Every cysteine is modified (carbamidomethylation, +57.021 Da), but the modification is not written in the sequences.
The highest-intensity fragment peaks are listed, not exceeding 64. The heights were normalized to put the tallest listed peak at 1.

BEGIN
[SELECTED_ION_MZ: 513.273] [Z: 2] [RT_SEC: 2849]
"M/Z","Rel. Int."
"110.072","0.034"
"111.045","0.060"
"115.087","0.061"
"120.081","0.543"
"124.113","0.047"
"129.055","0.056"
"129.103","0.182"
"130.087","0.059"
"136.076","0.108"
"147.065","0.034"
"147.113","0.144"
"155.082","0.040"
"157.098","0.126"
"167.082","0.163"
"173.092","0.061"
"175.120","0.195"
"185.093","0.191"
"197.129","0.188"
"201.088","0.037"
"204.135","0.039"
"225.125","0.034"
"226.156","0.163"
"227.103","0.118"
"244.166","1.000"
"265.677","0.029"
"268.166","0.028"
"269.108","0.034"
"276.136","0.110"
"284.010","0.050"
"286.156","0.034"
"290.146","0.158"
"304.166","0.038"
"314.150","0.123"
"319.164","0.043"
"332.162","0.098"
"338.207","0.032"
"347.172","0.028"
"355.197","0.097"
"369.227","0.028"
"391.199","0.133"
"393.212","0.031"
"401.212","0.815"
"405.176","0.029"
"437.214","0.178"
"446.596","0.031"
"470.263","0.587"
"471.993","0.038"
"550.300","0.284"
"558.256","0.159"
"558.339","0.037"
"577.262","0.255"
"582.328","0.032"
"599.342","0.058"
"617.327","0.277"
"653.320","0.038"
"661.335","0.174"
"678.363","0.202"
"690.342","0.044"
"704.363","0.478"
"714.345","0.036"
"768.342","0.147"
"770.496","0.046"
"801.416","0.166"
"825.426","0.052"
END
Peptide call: (-17.03)-QLPSFPEPK 99%
Modified residues: cyclisation to pyroglutamate on the N-terminus | Precursor neutral mass: 1024.531 Da | Residues whose order the peaks leave open: Q1-L2, P6-E7
Assigned peaks: {"147.113": "y1", "244.166": "y2", "470.263": "y4", "617.327": "y5", "704.363": "y6", "801.416": "y7", "401.212": "y7 2+", "225.125": "b2", "129.103": "y1-H2O", "130.087": "y1-NH3", "226.156": "y2-H2O", "355.197": "y3-H2O", "304.166": "b3-H2O", "391.199": "b4-H2O", "197.129": "a2", "157.098": "PS-CO internal", "167.082": "PS-H2O internal", "185.093": "PS internal", "227.103": "PE internal", "314.150": "PSF-H2O internal", "332.162": "PSF internal", "558.256": "PSFPE internal", "120.081": "imm. F"}

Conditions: Sample source (organism): Homo sapiens. Fragmentation used: HCD.